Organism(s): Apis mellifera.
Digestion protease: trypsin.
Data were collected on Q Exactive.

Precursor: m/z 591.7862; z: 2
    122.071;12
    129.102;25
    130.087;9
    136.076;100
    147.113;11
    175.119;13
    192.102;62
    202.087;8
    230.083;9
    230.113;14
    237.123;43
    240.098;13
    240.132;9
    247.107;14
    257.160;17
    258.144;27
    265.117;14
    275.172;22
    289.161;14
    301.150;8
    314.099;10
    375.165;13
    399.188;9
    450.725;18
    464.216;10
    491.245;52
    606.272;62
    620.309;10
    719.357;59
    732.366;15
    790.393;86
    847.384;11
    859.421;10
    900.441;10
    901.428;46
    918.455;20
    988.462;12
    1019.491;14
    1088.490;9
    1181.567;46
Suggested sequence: YTQAIDSEQK
Chance of being right: 0.99
PTMs: none | Formula: C50H79N13O20 | Theoretical neutral mass: 1181.5564 Da | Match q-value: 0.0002 | Protein match: ATP synthase subunit d, mitochondrial (LOC410557, A0A7M7GTN2) | Residues: 84-93
Ion assignments:
    122.071;12 [n/a]
    129.102;25 [y1-H2O]
    130.087;9 [y1-NH3]
    136.076;100 [immonium Y]
    147.113;11 [y1]
    175.119;13 [n/a]
    192.102;62 [n/a]
    202.087;8 [n/a]
    230.083;9 [n/a]
    230.113;14 [int. TQ]
    237.123;43 [a2]
    240.098;13 [n/a]
    240.132;9 [n/a]
    247.107;14 [b2-H2O]
    257.160;17 [y2-H2O]
    258.144;27 [y2-NH3]
    265.117;14 [b2]
    275.172;22 [y2]
    289.161;14 [n/a]
    301.150;8 [int. TQA]
    314.099;10 [n/a]
    375.165;13 [b3-H2O]
    399.188;9 [n/a]
    450.725;18 [y8-H2O^2+]
    464.216;10 [b4]
    491.245;52 [y4]
    606.272;62 [y5]
    620.309;10 [n/a]
    719.357;59 [y6]
    732.366;15 [n/a]
    790.393;86 [y7]
    847.384;11 [n/a]
    859.421;10 [n/a]
    900.441;10 [y8-H2O]
    901.428;46 [y8-NH3]
    918.455;20 [y8]
    988.462;12 [n/a]
    1019.491;14 [y9]
    1088.490;9 [n/a]
    1181.567;46 [n/a]